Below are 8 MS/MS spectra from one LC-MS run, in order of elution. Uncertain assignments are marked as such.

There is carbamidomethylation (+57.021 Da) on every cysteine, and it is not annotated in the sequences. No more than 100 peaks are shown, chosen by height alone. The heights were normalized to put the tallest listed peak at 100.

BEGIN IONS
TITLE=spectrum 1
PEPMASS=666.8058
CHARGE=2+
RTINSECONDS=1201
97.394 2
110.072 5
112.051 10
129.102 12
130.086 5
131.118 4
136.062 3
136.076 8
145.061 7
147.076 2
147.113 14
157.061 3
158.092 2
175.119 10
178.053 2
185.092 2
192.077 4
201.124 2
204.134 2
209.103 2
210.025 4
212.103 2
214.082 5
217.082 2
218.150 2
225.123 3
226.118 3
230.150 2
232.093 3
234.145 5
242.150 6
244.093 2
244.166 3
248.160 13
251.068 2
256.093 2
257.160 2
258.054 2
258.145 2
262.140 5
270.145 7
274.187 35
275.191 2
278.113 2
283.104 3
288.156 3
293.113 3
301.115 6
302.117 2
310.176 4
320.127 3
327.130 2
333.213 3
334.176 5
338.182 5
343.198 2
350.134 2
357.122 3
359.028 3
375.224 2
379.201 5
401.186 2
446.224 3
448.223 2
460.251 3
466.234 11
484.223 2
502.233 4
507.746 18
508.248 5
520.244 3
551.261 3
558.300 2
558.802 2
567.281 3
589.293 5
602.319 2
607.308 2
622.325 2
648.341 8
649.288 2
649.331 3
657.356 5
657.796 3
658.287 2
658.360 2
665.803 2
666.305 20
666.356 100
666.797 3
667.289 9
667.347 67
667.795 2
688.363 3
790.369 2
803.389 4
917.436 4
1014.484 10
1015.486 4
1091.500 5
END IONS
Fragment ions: 147.113 is y1; 218.150 is y2; 460.251 is y4; 589.293 is y5; 688.363 is y6; 803.389 is y7; 917.436 is y8; 1014.484 is y9; 507.746 is y9²⁺; 551.261 is y10²⁺; 145.061 is b2; 232.093 is b3; 129.102 is y1-H2O; 130.086 is y1-NH3; 201.124 is y2-NH3; 214.082 is b3-H2O; 301.115 is b4-H2O; 657.796 is p-H2O²⁺; 658.287 is p-NH3²⁺; 327.130 is internal-PND; 302.117 is b4-H2O+i; 508.248 is y9²⁺+i; 1015.486 is y9+i
Leading candidate: SGSSPNDVENQAK
Posterior probability: 0.99
Chemical formula: C52H85N17O24; Bond coverage: 10 of 12; Source protein: Collagen alpha-3(VI) chain (PLOB_00039417, A0ABN8N162); Location: 5269-5281; Precursor neutral mass: 1331.597 Da; Residues whose order the peaks leave open: S1-G2, N10-Q11

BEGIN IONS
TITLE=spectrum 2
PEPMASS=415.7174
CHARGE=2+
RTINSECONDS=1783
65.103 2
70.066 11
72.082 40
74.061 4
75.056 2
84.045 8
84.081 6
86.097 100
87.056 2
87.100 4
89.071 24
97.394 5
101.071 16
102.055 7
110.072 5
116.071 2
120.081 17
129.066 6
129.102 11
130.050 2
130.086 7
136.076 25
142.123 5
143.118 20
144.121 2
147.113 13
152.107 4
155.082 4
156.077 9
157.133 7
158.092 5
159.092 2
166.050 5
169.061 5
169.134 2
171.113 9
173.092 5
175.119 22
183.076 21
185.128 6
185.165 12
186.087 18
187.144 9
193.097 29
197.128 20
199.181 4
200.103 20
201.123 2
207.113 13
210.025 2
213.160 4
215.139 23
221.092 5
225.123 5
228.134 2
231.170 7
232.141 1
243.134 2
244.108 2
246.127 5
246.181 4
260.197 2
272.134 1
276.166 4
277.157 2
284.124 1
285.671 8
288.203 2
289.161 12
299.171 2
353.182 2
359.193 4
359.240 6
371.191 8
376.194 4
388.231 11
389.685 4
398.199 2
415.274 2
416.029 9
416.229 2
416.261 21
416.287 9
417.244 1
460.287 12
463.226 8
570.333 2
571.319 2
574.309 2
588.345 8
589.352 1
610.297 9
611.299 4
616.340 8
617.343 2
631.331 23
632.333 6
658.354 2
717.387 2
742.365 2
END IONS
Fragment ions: 175.119 is y1; 232.141 is y2; 289.161 is y3; 388.231 is y4; 574.309 is y5; 631.331 is y6; 200.103 is b2; 158.092 is y1-NH3; 272.134 is y3-NH3; 742.365 is y7-NH3; 183.076 is b2-NH3; 72.082 is immonium V; 84.045 is immonium Q-NH3; 101.071 is immonium Q; 159.092 is immonium W; 632.333 is y6+i
Leading candidate: AQGWVGGR
Posterior probability: 0.90
Chemical formula: C36H55N13O10; Bond coverage: 6 of 7; Precursor neutral mass: 829.420 Da; Residues whose order the peaks leave open: A1-Q2

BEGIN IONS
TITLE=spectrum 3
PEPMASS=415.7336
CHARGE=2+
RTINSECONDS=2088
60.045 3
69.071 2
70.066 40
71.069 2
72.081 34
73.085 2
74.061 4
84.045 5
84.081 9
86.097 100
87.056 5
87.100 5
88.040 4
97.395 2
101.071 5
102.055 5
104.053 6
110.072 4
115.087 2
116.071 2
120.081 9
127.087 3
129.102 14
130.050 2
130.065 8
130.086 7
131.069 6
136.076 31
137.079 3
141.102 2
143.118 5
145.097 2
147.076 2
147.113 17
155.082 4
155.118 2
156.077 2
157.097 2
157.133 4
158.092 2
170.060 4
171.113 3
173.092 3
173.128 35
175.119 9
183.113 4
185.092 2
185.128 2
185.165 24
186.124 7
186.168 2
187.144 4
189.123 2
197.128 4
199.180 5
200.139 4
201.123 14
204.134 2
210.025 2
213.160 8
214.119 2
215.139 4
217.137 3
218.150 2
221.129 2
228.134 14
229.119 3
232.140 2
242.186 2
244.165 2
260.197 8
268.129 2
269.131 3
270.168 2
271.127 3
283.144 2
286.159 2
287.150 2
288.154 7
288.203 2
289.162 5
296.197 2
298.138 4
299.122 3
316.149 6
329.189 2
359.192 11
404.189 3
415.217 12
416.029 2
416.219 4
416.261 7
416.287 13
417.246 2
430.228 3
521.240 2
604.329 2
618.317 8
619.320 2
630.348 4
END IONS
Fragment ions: 147.113 is y1; 359.192 is y3; 430.228 is y4; 630.348 is y6; 201.123 is b2; 288.154 is b3; 129.102 is y1-H2O; 130.086 is y1-NH3; 183.113 is b2-H2O; 60.045 is a1; 173.128 is a2; 70.066 is immonium P; 84.081 is immonium K-NH3; 86.097 is immonium L/I; 88.040 is immonium D; 71.069 is immonium P+i; 87.100 is immonium L/I+i
Leading candidate: SLSLAPDK
Posterior probability: 0.70
Alternatives: another sequence or form (0.30)
Precursor neutral mass: 829.453 Da

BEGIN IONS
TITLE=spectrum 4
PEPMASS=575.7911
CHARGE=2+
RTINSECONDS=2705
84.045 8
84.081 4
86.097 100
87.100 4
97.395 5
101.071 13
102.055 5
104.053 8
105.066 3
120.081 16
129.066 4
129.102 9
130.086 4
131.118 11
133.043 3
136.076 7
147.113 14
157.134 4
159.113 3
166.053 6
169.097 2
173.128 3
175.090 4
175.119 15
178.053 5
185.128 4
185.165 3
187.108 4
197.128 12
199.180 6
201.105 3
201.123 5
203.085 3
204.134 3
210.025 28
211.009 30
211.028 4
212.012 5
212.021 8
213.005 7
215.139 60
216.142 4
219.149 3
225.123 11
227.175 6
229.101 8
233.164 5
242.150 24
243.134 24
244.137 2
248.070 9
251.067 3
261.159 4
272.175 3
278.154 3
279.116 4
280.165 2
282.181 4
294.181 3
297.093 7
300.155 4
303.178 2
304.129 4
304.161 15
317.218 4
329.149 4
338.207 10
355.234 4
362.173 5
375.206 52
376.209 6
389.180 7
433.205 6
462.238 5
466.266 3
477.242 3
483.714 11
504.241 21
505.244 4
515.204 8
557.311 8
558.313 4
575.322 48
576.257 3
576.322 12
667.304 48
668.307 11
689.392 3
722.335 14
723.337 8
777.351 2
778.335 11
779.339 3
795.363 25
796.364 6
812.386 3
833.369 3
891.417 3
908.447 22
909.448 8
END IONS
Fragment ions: 175.119 is y1; 304.161 is y2; 433.205 is y3; 504.241 is y4; 667.304 is y5; 795.363 is y6; 908.447 is y7; 243.134 is b2; 777.351 is y6-H2O; 778.335 is y6-NH3; 389.180 is y6-H2O²⁺; 891.417 is y7-NH3; 225.123 is b2-H2O; 338.207 is b3-H2O; 466.266 is b4-H2O; 102.055 is a1; 215.139 is a2; 199.180 is internal-IL-CO; 227.175 is internal-IL; 242.150 is internal-LQ; 355.234 is internal-ILQ; 84.045 is immonium E-H2O; 86.097 is immonium L/I; 101.071 is immonium Q; 136.076 is immonium Y; 87.100 is immonium L/I+i; 216.142 is a2+i; 244.137 is b2+i; 505.244 is y4+i; 668.307 is y5+i; 779.339 is y6-NH3+i; 796.364 is y6+i; 909.448 is y7+i
Leading candidate: EILQYAEER
Posterior probability: 0.99
Chemical formula: C50H79N13O18; Bond coverage: 7 of 8; Source protein: beta-N-acetylhexosaminidase (PLOB_00029852, A0ABN8NUX9); Location: 435-443; Precursor neutral mass: 1149.568 Da; Residues whose order the peaks leave open: E1-I2

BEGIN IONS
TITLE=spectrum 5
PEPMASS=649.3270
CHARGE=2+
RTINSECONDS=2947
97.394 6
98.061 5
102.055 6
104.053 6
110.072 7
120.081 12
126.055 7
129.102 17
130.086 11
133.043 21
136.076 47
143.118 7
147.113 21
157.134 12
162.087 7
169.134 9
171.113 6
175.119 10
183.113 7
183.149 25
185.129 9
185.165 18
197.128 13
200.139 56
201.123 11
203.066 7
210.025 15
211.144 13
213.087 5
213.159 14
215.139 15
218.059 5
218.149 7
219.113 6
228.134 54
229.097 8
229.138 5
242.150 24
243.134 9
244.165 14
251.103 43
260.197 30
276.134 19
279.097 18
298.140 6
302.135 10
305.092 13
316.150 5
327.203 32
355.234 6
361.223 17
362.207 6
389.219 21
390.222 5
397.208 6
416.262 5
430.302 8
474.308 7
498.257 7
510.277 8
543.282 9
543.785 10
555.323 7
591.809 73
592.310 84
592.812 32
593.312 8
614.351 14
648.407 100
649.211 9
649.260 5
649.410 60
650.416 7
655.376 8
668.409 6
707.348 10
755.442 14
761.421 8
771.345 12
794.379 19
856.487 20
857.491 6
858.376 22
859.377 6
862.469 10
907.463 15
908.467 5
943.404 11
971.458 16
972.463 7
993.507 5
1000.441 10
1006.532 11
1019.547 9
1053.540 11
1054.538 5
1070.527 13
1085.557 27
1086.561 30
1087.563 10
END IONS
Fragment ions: 147.113 is y1; 555.323 is y5; 668.409 is y6; 755.442 is y7; 856.487 is y8; 1019.547 is y9; 510.277 is y9²⁺; 591.809 is y10²⁺; 279.097 is b2; 129.102 is y1-H2O; 130.086 is y1-NH3; 251.103 is a2; 110.072 is immonium H; 136.076 is immonium Y; 592.310 is y10²⁺+i; 592.812 is y10²⁺+2i; 593.312 is y10²⁺+3i; 857.491 is y8+i
Leading candidate: DYYTSLAHTVK
Posterior probability: 0.95
Chemical formula: C59H88N14O19; Bond coverage: 7 of 10; Source protein: Alpha-1,4 glucan phosphorylase (PLOB_00020549, A0ABN8NJC0); Location: 52-62; Precursor neutral mass: 1296.639 Da; Residues whose order the peaks leave open: A7-V10

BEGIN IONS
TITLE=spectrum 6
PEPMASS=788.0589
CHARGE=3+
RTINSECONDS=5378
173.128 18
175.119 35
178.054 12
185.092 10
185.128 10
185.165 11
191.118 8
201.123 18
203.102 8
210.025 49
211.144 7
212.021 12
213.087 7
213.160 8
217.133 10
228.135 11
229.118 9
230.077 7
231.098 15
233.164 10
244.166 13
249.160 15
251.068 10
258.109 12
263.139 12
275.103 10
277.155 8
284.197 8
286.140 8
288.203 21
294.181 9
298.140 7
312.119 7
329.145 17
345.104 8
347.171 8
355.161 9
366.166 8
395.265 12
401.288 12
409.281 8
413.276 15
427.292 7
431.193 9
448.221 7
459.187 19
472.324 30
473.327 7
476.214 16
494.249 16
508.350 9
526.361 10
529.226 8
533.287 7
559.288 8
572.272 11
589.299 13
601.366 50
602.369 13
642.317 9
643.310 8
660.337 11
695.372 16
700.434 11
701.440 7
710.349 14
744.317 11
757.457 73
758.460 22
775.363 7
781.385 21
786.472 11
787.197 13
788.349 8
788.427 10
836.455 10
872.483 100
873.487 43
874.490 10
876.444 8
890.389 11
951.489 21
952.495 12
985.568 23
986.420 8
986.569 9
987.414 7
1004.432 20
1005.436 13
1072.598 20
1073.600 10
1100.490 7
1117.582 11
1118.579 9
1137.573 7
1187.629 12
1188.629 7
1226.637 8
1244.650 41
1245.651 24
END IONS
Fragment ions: no assignments
Leading candidate: unidentified
Precursor neutral mass: 2361.155 Da
Seems to contain ions of: QEAFLADDNLGDSLDGVEALIR, charge 3, m/z 787.72; its peaks: 175.119 is y1; 258.109 is b2; 288.203 is y2; 329.145 is b3; 401.288 is y3; 472.324 is y4; 476.214 is b4; 589.299 is b5; 601.366 is y5; 660.337 is b6; 700.434 is y6; 757.457 is y7; 775.363 is b7; 872.483 is y8; 890.389 is b8; 985.568 is y9; 1004.432 is b9; 1072.598 is y10; 1187.629 is y11; 1244.650 is y12

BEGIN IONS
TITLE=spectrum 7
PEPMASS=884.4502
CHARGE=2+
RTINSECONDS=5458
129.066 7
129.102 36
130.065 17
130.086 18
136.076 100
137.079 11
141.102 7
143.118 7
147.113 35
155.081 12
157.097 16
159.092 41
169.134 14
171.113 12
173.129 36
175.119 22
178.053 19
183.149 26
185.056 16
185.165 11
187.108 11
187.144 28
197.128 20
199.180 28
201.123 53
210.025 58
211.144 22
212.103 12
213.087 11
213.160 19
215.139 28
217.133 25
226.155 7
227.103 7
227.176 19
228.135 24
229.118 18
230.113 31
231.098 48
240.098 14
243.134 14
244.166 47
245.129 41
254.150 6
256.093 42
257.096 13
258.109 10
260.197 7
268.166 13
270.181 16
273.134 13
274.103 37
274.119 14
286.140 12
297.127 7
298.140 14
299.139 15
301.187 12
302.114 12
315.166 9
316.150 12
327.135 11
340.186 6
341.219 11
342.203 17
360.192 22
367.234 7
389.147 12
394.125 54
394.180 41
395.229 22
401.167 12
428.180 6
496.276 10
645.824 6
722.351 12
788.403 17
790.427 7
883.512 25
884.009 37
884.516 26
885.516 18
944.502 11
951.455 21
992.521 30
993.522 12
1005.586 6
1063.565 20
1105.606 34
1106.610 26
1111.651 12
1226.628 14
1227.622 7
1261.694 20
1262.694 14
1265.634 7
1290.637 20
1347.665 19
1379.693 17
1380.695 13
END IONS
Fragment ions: no assignments
Leading candidate: no peptide assigned
Precursor neutral mass: 1766.886 Da

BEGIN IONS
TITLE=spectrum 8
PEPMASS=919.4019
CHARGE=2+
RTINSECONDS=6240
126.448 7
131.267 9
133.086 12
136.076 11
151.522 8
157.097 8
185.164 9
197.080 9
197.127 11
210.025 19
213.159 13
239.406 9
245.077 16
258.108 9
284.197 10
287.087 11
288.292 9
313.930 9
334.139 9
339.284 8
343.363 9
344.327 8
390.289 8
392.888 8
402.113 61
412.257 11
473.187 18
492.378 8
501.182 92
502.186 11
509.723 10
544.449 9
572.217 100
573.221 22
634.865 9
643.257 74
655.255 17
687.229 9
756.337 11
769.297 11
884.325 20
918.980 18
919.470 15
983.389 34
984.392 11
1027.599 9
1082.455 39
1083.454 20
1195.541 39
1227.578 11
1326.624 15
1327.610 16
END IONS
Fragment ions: no assignments
Leading candidate: no confident match
Precursor neutral mass: 1836.789 Da

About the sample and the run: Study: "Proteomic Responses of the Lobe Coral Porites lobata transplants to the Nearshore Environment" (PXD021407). Sampled organism(s): Porites lobata. Reciprocal transplant experiment with lobe coral colonies from a polluted nearshore site and a less polluted offshore site, testing whether the populations are locally adapted. Fragments of three colonies per population were back- or cross-transplanted for 30 days (4 origin-by-site treatments) and the coral host proteome was compared. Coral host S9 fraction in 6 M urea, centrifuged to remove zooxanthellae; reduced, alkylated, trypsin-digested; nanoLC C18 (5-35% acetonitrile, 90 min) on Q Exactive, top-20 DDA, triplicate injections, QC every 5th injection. Recorded for this sample: material: coral fragment; extract: host S9 post-mitochondrial protein fraction, tryptic digest. Digestion protease: trypsin. Spectra were recorded on Q Exactive using HCD fragmentation.